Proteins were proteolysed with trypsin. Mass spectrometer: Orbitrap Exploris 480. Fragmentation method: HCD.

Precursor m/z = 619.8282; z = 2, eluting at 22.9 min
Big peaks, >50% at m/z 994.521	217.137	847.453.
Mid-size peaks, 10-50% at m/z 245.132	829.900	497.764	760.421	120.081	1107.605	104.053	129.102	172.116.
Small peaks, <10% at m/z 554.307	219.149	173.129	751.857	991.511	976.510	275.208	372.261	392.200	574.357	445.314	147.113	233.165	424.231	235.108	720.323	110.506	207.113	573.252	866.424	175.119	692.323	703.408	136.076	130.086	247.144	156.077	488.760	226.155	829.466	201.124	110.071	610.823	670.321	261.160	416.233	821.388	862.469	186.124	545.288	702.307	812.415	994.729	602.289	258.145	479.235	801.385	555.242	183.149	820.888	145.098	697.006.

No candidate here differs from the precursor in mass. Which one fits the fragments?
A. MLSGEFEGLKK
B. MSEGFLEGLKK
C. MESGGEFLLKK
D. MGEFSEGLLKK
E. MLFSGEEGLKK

E fits best. Counting the matched b and y ions gives 9 for A, 6 for B, 4 for C, 4 for D and 14 for E.

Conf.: confident, 99%
Assigned peaks: {"104.053": "immonium M", "120.081": "immonium F", "129.102": "y1-H2O", "130.086": "y1-NH3", "147.113": "y1", "207.113": "int(FS-CO)", "217.137": "a2", "233.165": "int(LF-CO)", "235.108": "int(FS)", "245.132": "b2", "261.160": "int(LF)", "275.208": "y2", "392.200": "b3", "424.231": "y8^2", "445.314": "y4", "479.235": "b4", "488.760": "y9-H2O^2", "497.764": "y9^2", "554.307": "y10^2", "574.357": "y5", "610.823": "parent-H2O^2", "760.421": "y7", "847.453": "y8", "976.510": "y9-H2O", "994.521": "y9", "1107.605": "y10"}